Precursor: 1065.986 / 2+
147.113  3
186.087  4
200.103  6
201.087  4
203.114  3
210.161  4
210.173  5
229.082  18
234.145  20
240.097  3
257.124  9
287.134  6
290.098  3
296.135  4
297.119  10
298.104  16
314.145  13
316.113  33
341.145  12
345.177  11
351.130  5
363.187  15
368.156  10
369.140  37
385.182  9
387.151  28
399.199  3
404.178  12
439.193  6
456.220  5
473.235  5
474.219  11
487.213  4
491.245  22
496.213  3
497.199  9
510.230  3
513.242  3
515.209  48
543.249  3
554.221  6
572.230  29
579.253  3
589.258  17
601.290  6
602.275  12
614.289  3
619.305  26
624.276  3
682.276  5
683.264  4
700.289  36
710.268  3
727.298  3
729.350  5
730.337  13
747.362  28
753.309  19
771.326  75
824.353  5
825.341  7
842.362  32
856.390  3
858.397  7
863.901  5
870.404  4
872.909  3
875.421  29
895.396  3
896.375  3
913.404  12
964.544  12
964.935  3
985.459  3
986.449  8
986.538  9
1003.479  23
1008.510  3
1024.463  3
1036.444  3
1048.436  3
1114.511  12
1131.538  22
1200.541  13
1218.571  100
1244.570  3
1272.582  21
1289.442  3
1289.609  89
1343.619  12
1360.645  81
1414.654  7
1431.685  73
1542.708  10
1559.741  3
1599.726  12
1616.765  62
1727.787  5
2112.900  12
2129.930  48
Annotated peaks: 147.113 y_1 +K; 234.145 y_2 +S; 363.187 y_3 +E; 491.245 y_4 +Q; 619.305 y_5 +Q; 747.362 y_6 +Q; 875.421 y_7 +Q; 1003.479 y_8 +Q; 1131.538 y_9 +Q; 1218.571 y_10 +S; 1289.609 y_11 +A; 1360.645 y_12 +A; 1431.685 y_13 +A; 1559.741 y_14 +Q; 1616.765 y_15 +G; 872.909 y_16++ +Q; 229.082 b_2 +(+26.02)-SD; 316.113 b_3 +S; 387.151 b_4 +A; 515.209 b_5 +Q; 572.230 b_6 +G; 700.289 b_7 +Q; 771.326 b_8 +A; 842.362 b_9 +A; 913.404 b_10 +A; 345.177 y_3-H2O; 473.235 y_4-H2O; 474.219 y_4-NH3; 601.290 y_5-H2O; 602.275 y_5-NH3; 729.350 y_6-H2O; 730.337 y_6-NH3; 858.397 y_7-NH3; 986.449 y_8-NH3; 1114.511 y_9-NH3; 1272.582 y_11-NH3; 1343.619 y_12-NH3; 1414.654 y_13-NH3; 1542.708 y_14-NH3; 1599.726 y_15-NH3; 1727.787 y_16-NH3; 863.901 y_16-H2O++; 298.104 b_3-H2O; 369.140 b_4-H2O; 497.199 b_5-H2O; 554.221 b_6-H2O; 682.276 b_7-H2O; 683.264 b_7-NH3; 753.309 b_8-H2O; 824.353 b_9-H2O; 825.341 b_9-NH3; 895.396 b_10-H2O; 896.375 b_10-NH3; 201.087 a_2; 487.213 a_5; 186.087 int. QG; 200.103 int. AQ; 257.124 int. QQ; 287.134 int. SAQ; 314.145 int. QGQ; 385.182 int. QQQ; 513.242 int. QQQQ
Assignment: (+26.02)-SDSAQGQAAASQQQQQQESK
Match probability: 0.80

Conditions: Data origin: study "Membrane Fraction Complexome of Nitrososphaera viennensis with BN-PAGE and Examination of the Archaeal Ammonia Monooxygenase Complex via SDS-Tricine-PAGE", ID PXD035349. Origin (species): Nitrososphaera viennensis EN76. Recorded for this sample: strain: EN76; material: membrane fraction; medium: freshwater medium with ammonium chloride and pyruvate; setting: continuous bioreactor culture; extract: n-dodecyl-beta-D-maltoside solubilised membrane proteins, gel bands. Cleaved with trypsin. The mass spectrometer was Q Exactive HF. Note that fragments of known charge are reported as if singly charged.